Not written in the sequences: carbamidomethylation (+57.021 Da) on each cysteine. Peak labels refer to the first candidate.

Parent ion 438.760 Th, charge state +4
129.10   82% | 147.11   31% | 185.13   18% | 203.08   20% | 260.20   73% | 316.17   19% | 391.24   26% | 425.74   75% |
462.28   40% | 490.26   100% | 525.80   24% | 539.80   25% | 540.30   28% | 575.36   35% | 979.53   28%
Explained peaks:
| m/z | ion |
|---|---|
| 147.11 | y1 +K |
| 260.20 | y2 +L |
| 391.24 | y3 +M |
| 462.28 | y4 +A |
| 575.36 | y5 +L |
| 425.74 | b8 2+ |
| 979.53 | b9 +E |
| 490.26 | b9 2+ |
| 539.80 | b10 2+ +V |
| 129.10 | y1-H2O |
| 185.13 | internal AL |
| 203.08 | internal AM |
| 316.17 | internal LAM |
| 540.30 | b10 2+ M+1 |
Possible identities:
1. KALTGHLEEVVLAMLK (confidence 0.99)
Elemental formula: C79H138N20O22S; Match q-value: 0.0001; Organism: Mus musculus; Observed mass: 1751.011 Da

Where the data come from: Species sampled: Mus musculus. Digestion: trypsin. Acquisition instrument: Q Exactive.